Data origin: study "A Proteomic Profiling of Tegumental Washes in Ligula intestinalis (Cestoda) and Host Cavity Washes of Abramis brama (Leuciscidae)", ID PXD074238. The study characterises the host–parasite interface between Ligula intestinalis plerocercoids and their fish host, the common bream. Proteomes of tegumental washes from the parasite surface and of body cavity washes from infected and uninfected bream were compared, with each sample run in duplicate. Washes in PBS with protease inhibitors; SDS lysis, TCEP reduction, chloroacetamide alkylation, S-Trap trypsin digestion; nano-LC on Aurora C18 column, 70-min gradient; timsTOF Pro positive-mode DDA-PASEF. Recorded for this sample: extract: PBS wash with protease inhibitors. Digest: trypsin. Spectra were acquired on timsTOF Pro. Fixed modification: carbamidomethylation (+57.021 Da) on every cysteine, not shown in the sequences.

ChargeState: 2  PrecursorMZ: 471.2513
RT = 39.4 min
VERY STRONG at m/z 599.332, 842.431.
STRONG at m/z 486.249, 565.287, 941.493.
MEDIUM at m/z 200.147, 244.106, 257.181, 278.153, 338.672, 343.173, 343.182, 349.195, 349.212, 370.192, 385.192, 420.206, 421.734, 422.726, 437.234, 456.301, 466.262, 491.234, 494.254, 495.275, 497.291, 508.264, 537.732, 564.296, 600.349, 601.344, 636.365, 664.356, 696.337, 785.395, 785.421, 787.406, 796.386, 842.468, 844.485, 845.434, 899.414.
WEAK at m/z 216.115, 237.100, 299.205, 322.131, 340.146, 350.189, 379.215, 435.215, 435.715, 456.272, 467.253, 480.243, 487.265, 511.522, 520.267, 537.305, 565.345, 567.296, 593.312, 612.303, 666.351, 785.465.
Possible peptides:
* VGWLHAMK: high, 99%
PTMs: none; Chemical formula: C44H68N12O9S; Share of listed intensity explained: 49%; Bonds covered: 6 of 7; Order not shown by the fragments: M7-K8
Labelled peaks: 244.106 is int(GW), 278.153 is y2, 340.146 is int(HAM), 343.173 is b3, 349.195 is y3, 486.249 is y4, 494.254 is int(GWLH), 508.264 is int(WLHA), 593.312 is b5, 599.332 is y5, 636.365 is a6, 664.356 is b6, 785.421 is y6, 842.431 is y7